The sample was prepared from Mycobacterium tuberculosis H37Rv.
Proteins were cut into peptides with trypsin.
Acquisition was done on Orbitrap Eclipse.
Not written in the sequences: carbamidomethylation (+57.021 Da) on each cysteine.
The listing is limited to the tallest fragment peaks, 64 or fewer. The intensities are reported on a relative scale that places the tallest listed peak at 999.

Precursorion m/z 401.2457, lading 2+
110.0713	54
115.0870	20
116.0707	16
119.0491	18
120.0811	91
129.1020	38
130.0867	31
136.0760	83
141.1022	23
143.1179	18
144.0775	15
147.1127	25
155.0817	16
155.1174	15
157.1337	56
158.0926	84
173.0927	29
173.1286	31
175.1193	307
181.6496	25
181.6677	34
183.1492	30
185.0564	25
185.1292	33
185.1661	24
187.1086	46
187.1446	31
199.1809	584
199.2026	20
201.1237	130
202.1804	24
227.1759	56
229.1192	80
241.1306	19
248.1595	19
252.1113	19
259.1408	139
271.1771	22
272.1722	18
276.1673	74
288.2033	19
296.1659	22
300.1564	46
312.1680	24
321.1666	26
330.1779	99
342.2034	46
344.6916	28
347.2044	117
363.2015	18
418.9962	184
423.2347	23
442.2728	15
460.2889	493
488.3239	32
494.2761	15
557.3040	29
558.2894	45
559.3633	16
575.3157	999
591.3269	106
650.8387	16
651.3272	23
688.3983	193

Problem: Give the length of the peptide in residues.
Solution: Its length is 7 residues.

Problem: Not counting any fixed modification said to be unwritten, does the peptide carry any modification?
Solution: No, there is none to report.

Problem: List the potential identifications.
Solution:
#1 LIDLATR, probability 0.99

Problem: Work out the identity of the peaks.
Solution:
m/z 155.0817: AT-H2O internal
m/z 157.1337: LA-CO internal
m/z 158.0926: y1-NH3
m/z 173.0927: AT internal
m/z 175.1193: y1
m/z 185.1292: LA internal
m/z 199.1809: a2
m/z 201.1237: ID-CO internal
m/z 227.1759: b2
m/z 229.1192: ID internal
m/z 259.1408: y2-NH3
m/z 276.1673: y2
m/z 300.1564: DLA internal
m/z 330.1779: y3-NH3
m/z 342.2034: b3
m/z 347.2044: y3
m/z 460.2889: y4
m/z 557.3040: y5-H2O
m/z 558.2894: y5-NH3
m/z 575.3157: y5
m/z 688.3983: y6

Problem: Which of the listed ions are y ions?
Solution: y1, y2, y3, y4, y5 and y6.

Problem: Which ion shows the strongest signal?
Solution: m/z 575.3157 represents y5, namely the last 5 residues (DLATR), charge 1+.

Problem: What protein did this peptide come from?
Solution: Medium/long-chain-fatty-acid--CoA ligase FadD6 (fadD6, O05307), residues 14 to 20.

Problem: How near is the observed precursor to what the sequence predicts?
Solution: The error is +1.6 ppm relative to the theoretical m/z of 401.2451.